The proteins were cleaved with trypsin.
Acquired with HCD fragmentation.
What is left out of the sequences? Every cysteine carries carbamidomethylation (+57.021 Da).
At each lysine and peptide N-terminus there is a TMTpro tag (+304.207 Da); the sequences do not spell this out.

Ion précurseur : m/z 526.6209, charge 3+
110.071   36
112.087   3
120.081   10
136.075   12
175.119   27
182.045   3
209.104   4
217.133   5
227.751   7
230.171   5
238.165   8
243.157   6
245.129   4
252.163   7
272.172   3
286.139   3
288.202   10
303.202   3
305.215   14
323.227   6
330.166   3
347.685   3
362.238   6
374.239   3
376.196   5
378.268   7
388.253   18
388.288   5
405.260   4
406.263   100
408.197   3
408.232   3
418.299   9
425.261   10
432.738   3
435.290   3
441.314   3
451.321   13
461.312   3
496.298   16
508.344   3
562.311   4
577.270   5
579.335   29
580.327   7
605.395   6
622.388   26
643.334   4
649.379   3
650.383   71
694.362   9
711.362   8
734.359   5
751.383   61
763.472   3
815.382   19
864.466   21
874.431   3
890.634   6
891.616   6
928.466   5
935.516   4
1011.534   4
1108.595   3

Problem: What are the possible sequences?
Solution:
  TPFLGDM(+15.99)AHIR: confident, 99%

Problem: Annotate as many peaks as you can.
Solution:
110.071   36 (H immonium)
112.087   3 (R-NH3 immonium)
120.081   10 (F immonium)
136.075   12 (n/a)
175.119   27 (y1+)
182.045   3 (n/a)
209.104   4 (internal AH)
217.133   5 (internal PF-CO)
227.751   7 (n/a)
230.171   5 (n/a)
238.165   8 (n/a)
243.157   6 (n/a)
245.129   4 (internal PF)
252.163   7 (n/a)
272.172   3 (n/a)
286.139   3 (internal LGD)
288.202   10 (y2+)
303.202   3 (n/a)
305.215   14 (tag ion)
323.227   6 (n/a)
330.166   3 (n/a)
347.685   3 (n/a)
362.238   6 (n/a)
374.239   3 (n/a)
376.196   5 (y7-CH4SO++)
378.268   7 (a1+)
388.253   18 (n/a)
388.288   5 (n/a)
405.260   4 (n/a)
406.263   100 (b1+)
408.197   3 (y7++)
408.232   3 (y3-NH3+)
418.299   9 (n/a)
425.261   10 (y3+)
432.738   3 (n/a)
435.290   3 (n/a)
441.314   3 (n/a)
451.321   13 (n/a)
461.312   3 (n/a)
496.298   16 (y4+)
508.344   3 (n/a)
562.311   4 (n/a)
577.270   5 (n/a)
579.335   29 (y5-CH4SO+)
580.327   7 (n/a)
605.395   6 (n/a)
622.388   26 (a3+)
643.334   4 (y5+)
649.379   3 (n/a)
650.383   71 (b3+)
694.362   9 (y6-CH4SO+)
711.362   8 (n/a)
734.359   5 (n/a)
751.383   61 (y7-CH4SO+)
763.472   3 (b4+)
815.382   19 (y7+)
864.466   21 (y8-CH4SO+)
874.431   3 (n/a)
890.634   6 (n/a)
891.616   6 (n/a)
928.466   5 (y8+)
935.516   4 (b6+)
1011.534   4 (y9-CH4SO+)
1108.595   3 (y10-CH4SO+)

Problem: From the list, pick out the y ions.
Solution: y1, y2, y3, y4, y5, y7 and y8.